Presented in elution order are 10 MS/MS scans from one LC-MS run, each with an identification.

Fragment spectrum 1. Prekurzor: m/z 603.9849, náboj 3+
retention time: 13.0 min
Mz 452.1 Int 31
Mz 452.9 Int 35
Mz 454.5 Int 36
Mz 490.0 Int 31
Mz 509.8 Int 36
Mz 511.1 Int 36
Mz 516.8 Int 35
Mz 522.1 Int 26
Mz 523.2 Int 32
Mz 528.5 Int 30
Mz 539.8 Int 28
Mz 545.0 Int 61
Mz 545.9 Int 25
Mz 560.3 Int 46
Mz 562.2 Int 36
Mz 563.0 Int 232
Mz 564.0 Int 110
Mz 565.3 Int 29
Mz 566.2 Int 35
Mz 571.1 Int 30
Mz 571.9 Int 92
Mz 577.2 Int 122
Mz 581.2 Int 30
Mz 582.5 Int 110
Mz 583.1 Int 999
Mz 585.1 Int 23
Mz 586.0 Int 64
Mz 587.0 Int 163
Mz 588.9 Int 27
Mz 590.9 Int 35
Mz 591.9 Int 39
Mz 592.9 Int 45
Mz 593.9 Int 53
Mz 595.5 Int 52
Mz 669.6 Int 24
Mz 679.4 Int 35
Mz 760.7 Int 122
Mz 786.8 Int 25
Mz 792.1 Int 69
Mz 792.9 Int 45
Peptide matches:
1) ARPESKPHKQM(ox)LSER [90%]
Molecular formula: C75H128N26O24S
Monoisotopic mass: 1808.9316 Da
Taxon: Mus musculus
Explained peaks: no assignments

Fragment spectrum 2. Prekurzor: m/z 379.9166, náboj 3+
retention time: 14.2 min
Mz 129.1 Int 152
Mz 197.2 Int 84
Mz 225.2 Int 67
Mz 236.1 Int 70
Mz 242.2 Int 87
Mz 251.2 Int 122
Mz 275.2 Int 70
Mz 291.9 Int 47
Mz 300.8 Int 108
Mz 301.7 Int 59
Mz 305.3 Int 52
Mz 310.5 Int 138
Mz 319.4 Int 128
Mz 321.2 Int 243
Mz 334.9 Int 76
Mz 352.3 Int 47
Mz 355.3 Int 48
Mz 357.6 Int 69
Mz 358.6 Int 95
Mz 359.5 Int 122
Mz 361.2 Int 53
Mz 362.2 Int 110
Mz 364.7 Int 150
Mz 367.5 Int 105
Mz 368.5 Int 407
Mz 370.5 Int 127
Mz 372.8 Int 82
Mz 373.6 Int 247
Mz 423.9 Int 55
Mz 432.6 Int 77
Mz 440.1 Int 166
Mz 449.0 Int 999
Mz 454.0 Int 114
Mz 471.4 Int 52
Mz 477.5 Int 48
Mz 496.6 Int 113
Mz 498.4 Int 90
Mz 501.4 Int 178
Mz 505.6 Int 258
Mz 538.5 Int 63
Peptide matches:
1) TSVLHVLIKK [90%]
Molecular formula: C53H96N14O13
Monoisotopic mass: 1136.7281 Da
Taxon: Mus musculus
Explained peaks: y2 at 275.2, y5^2 at 300.8, b6^2 at 319.4, b9^2 at 496.6, y4 at 501.4, b5 at 538.5

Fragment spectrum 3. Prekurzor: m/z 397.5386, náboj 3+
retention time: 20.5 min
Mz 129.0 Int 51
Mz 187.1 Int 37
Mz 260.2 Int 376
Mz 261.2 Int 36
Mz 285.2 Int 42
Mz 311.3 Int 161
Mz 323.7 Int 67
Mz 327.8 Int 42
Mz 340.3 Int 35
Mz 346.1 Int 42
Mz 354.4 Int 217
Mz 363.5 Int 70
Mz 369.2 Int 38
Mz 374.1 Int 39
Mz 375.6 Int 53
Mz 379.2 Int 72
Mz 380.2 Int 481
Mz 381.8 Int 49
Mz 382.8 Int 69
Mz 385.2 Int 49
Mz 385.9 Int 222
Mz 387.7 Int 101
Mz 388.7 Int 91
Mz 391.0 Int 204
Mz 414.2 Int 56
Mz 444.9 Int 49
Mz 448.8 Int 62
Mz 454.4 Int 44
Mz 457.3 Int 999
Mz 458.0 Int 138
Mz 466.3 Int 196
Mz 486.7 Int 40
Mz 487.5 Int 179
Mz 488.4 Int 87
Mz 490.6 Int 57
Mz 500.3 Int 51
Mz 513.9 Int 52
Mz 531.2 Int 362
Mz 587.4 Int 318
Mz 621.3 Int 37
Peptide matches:
1) QSSEIRDDIK [99%]
Molecular formula: C48H83N15O20
Monoisotopic mass: 1189.5939 Da
Taxon: Mus musculus
Explained peaks: y2 at 260.2, y3 at 375.6, y6^2 at 380.2, b8^2 at 466.3, y4 at 490.6

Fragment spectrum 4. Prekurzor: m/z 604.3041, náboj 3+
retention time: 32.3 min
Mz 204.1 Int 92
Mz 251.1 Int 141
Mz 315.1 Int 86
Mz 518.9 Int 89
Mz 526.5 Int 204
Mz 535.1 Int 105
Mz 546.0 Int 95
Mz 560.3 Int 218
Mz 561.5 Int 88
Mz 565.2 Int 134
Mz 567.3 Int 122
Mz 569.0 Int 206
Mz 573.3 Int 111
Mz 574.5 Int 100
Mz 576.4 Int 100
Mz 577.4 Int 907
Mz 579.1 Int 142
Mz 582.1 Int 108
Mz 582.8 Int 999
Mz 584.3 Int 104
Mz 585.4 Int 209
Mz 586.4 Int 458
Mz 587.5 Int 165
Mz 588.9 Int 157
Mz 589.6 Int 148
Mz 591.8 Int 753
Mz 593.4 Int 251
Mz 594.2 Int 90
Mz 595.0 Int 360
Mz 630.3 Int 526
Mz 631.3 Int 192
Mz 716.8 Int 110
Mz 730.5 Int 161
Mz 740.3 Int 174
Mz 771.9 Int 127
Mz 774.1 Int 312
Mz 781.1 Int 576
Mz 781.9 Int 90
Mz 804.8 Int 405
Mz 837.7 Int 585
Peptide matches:
1) HLEKYGPNELPAEEGK [90%]
Molecular formula: C80H123N21O27
Monoisotopic mass: 1809.8897 Da
Taxon: Mus musculus
Explained peaks: y2 at 204.1, b2 at 251.1, y3-18 at 315.1, b9^2 at 535.1, y6 at 630.3, y6+i at 631.3, y13^2 at 716.8, b13^2 at 740.3, y14^2 at 781.1, b14^2 at 804.8, y15^2 at 837.7

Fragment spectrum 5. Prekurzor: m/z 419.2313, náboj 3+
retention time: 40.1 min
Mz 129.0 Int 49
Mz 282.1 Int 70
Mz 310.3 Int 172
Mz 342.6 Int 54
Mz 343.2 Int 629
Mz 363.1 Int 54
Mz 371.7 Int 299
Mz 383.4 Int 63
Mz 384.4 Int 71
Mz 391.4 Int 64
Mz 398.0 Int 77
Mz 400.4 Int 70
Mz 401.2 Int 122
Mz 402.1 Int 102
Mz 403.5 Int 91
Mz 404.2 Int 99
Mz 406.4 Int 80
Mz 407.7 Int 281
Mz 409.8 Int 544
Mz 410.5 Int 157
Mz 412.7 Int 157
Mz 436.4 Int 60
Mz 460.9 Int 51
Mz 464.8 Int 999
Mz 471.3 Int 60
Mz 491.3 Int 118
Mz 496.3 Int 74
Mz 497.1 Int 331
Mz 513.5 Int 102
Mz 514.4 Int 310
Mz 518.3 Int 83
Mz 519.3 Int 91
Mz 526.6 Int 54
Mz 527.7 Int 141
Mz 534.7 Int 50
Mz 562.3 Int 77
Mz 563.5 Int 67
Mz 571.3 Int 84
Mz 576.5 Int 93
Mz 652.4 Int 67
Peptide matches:
1) EVVGEVPGKWR [90%]
Molecular formula: C57H90N16O16
Monoisotopic mass: 1254.6721 Da
Taxon: Mus musculus
Explained peaks: y8^3 or b3-18 at 310.3, y2-18 or y9^3 at 343.2, y6^2 at 371.7, b8^2 at 384.4, y7^2 at 436.4, y8^2 at 464.8, y3-18 at 471.3, b5-18 at 496.3, y9^2 or b5 at 514.4

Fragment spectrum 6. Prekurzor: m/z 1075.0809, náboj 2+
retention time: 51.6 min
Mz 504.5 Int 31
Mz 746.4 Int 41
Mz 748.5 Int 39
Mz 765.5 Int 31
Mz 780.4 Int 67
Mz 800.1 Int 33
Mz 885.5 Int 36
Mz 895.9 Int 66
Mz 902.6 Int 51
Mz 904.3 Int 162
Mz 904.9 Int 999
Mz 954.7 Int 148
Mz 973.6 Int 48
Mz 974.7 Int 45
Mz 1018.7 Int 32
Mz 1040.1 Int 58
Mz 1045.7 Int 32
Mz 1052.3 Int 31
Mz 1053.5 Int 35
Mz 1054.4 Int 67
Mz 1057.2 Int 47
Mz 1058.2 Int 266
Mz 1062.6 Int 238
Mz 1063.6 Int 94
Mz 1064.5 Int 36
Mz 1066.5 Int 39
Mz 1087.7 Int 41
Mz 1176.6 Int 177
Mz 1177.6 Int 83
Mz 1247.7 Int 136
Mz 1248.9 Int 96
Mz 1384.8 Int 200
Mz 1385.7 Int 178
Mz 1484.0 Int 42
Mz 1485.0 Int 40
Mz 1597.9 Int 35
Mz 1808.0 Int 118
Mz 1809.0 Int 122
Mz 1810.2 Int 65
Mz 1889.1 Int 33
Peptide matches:
1) NQVPINVHANPGKYIIESR [99%]
Molecular formula: C95H153N29O28
Monoisotopic mass: 2148.1440 Da
Taxon: Mus musculus
Explained peaks: y4 at 504.5, b7-17 at 748.5, b7 at 765.5, y6 at 780.4, b8-17 at 885.5, b8 at 902.6, y16^2 at 904.9, b9 at 973.6, y9-17 at 1045.7, y9 at 1062.6, y9+i at 1063.6, b10 at 1087.7, y10 at 1176.6, y10+i at 1177.6, y11 at 1247.7, y12 at 1384.8, y12+i at 1385.7, y14 at 1597.9, y16 at 1808.0, y16+i at 1809.0, y17-18 at 1889.1

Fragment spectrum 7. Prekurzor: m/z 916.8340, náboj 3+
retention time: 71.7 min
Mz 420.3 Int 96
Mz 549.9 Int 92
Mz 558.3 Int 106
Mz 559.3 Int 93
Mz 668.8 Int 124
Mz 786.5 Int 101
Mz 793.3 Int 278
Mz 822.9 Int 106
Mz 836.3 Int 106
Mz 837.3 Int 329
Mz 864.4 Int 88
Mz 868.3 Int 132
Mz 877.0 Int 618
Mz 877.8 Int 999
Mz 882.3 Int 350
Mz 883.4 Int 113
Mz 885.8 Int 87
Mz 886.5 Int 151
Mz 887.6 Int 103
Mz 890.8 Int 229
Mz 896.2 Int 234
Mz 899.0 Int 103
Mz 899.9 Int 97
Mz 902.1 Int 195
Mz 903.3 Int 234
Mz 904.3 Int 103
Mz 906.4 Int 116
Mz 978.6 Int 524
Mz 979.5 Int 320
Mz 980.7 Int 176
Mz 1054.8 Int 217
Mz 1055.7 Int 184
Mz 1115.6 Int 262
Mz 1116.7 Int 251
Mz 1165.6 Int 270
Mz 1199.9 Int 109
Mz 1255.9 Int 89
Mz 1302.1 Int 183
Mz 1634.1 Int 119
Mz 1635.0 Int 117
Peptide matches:
1) IEEIRLEGNPIALGKHPNSFIC(cam)LK [90%]
Molecular formula: C123H202N34O35S
Monoisotopic mass: 2747.4793 Da
Taxon: Mus musculus
Explained peaks: y3 at 420.3, y9^2 at 558.3, b12^2 at 668.8, y21^3 at 793.3, y22^3 at 836.3, y7-17 at 864.4, b23^3 at 868.3, b16-18^2 at 877.0, b16^2 at 886.5, y16-18^2 at 896.2, y8 at 978.6, y8+i at 979.5, y19^2 or b9 at 1054.8, y9 at 1115.6, b21^2 at 1165.6, b23^2 at 1302.1, b15 at 1634.1, b15+i at 1635.0

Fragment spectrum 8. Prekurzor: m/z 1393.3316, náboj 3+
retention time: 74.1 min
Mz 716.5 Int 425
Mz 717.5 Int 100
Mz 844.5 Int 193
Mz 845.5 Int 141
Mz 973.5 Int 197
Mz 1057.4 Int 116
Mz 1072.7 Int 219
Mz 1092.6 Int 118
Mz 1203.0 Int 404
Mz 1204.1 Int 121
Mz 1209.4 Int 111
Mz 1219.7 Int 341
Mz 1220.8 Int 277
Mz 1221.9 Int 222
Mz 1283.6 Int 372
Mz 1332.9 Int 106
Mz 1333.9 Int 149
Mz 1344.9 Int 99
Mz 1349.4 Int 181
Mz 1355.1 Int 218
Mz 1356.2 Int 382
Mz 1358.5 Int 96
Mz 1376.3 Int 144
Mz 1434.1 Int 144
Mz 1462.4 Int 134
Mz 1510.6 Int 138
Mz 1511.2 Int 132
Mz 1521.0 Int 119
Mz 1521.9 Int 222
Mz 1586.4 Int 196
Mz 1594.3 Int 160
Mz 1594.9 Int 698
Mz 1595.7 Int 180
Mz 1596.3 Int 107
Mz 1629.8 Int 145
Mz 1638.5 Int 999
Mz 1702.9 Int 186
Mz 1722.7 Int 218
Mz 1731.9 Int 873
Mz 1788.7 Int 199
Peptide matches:
1) DSEWSLGESPAGGEEQDKQNANSQLSTLFVEKPQTGSVK [90%]
Molecular formula: C177H277N49O68
Monoisotopic mass: 4176.9724 Da
Taxon: Mus musculus
Explained peaks: y7 at 716.5, y7+i at 717.5, y8 at 844.5, y9 at 973.5, y10 at 1072.7, y31^3 at 1092.6, y22^2 at 1203.0, b23^2 at 1209.4, y11 at 1219.7, y11+i at 1220.8, y12 at 1332.9, b38^3 at 1344.9, y38^3 at 1355.1, y28^2 at 1510.6, y14 at 1521.0, y30^2 or b30-18^2 at 1594.3, b32^2 at 1731.9

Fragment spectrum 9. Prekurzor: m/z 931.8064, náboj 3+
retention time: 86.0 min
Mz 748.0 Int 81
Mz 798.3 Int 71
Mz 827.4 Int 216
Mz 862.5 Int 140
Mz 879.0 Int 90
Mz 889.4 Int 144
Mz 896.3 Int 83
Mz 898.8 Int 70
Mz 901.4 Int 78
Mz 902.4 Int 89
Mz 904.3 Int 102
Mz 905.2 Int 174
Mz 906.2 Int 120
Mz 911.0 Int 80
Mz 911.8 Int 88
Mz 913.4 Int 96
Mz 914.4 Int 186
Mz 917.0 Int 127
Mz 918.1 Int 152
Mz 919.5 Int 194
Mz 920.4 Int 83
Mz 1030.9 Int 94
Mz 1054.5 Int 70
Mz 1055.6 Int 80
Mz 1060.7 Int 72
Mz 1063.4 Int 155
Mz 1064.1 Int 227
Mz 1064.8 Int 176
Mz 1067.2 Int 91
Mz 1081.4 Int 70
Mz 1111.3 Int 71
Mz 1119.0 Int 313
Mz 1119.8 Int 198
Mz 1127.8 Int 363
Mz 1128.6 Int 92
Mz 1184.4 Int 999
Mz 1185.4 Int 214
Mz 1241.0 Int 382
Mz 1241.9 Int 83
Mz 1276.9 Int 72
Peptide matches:
1) GANALLQC(cam)EIAGTGPFEVNWFKDKK [90%]
Molecular formula: C126H193N33O37S
Monoisotopic mass: 2792.3956 Da
Taxon: Mus musculus
Explained peaks: y12^2 at 748.0, y13^2 at 798.3, y15^2 at 862.5, y23^3 at 889.4, y18-18^2 at 1054.5, y18^2 at 1063.4, y19^2 at 1127.8, y20^2 at 1184.4, y21^2 at 1241.0

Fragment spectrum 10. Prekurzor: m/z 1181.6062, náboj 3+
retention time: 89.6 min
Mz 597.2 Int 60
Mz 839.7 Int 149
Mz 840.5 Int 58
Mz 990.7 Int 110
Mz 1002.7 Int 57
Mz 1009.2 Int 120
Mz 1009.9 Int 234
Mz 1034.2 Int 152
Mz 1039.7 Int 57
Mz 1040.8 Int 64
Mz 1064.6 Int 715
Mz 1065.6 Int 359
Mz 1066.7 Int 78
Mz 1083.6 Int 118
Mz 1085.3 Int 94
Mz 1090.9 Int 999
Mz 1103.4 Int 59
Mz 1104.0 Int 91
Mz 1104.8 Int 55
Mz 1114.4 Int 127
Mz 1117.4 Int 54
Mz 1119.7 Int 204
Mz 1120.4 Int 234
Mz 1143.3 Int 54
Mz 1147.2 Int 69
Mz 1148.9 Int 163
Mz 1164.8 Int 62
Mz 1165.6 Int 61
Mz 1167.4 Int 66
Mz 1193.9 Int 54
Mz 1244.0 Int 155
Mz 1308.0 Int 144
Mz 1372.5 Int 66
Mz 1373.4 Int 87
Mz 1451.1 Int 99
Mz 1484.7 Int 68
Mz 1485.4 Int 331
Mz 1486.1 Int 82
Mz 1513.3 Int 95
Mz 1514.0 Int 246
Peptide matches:
1) VSSPFGPQEQSAYVFIRDAAAEKPGAPGSPLNVR [90%]
Molecular formula: C158H244N44O49
Monoisotopic mass: 3541.7954 Da
Taxon: Mus musculus
Explained peaks: y8 at 839.7, y8+i at 840.5, b19^2 at 1040.8, y11 at 1064.6, y11+i at 1065.6, y31^3 or b32^3 at 1090.9, y32^3 at 1119.7, y33^3 at 1148.9, y22^2 at 1164.8, y24^2 at 1244.0, y25^2 at 1308.0, y26^2 at 1372.5, y28^2 at 1484.7

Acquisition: The biological source of the sample is Mus musculus. Sample conditions: strain: C57BL/6J; material: soleus muscle; treatment: hindlimb unloading. Digestion of the proteins employed trypsin. Acquired on LTQ Orbitrap Elite. Fragments were measured at unit resolution, so match them within 0.5 m/z.